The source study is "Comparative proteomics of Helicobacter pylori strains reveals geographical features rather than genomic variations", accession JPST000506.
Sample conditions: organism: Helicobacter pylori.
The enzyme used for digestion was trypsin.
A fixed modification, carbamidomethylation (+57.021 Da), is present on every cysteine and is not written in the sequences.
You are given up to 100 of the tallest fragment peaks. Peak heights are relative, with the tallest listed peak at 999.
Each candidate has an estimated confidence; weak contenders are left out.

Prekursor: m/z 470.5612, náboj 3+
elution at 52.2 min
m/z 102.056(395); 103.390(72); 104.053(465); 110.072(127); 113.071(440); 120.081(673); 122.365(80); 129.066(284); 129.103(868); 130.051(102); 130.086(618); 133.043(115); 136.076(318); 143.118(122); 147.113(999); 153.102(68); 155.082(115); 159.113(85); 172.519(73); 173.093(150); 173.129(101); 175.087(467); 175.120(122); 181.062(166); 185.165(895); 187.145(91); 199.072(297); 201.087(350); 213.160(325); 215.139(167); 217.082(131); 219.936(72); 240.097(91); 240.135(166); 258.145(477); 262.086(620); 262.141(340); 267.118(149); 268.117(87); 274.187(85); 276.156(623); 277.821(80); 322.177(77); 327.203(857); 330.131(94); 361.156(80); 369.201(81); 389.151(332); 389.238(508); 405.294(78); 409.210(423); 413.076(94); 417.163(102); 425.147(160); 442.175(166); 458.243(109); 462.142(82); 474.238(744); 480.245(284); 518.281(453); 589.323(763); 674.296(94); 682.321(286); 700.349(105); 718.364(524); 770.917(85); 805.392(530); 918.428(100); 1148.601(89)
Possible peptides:
1. IVNM[Oxidation]MSEAEIEK, 75%
2. IVNMM[Oxidation]SEAEIEK, 25%
These differ only in where the modification sits.
Protein: Cytochrome c-553 (HP_1227, O25825)
Peak annotations under the best match: {"147.113": "y1", "276.156": "y2", "389.238": "y3", "518.281": "y4", "589.323": "y5", "718.364": "y6", "805.392": "y7", "213.160": "b2", "327.203": "b3", "474.238": "b4", "129.103": "y1-H2O", "130.086": "y1-NH3", "258.145": "y2-H2O", "700.349": "y6-H2O", "918.428": "y8-H2O", "674.296": "b6-H2O", "185.165": "a2", "173.093": "internal-EA-CO", "199.072": "internal-SE-H2O", "201.087": "internal-EA", "217.082": "internal-SE", "262.086": "internal-NM[Oxidation]", "330.131": "internal-EAE", "361.156": "internal-VNM[Oxidation]", "417.163": "internal-SEAE", "102.056": "imm. E", "104.053": "imm. M"}